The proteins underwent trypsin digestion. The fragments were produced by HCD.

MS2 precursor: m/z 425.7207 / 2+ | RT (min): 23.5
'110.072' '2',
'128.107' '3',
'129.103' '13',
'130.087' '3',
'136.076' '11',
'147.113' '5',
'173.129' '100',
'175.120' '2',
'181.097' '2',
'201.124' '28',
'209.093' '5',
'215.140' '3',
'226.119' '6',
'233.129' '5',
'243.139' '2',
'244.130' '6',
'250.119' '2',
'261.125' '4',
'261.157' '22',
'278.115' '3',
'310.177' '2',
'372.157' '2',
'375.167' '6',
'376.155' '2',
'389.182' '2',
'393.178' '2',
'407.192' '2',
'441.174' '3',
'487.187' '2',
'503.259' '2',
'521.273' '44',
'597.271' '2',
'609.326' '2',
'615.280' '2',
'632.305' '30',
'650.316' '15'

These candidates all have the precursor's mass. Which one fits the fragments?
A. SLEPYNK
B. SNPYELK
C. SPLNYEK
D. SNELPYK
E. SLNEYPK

Chosen: A (SLEPYNK).

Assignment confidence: fairly high
Interpreted peaks:
173.129: a2
521.273: y4
632.305: y5-H2O
201.124: b2
261.157: y2
650.316: y5
129.103: y1-H2O
136.076: Imm-Y
244.130: y2-NH3
375.167: int PYN
233.129: int PY-CO
147.113: y1
261.125: int PY
278.115: int YN
130.087: y1-NH3
407.192: y3-NH3
503.259: y4-H2O
250.119: int YN-CO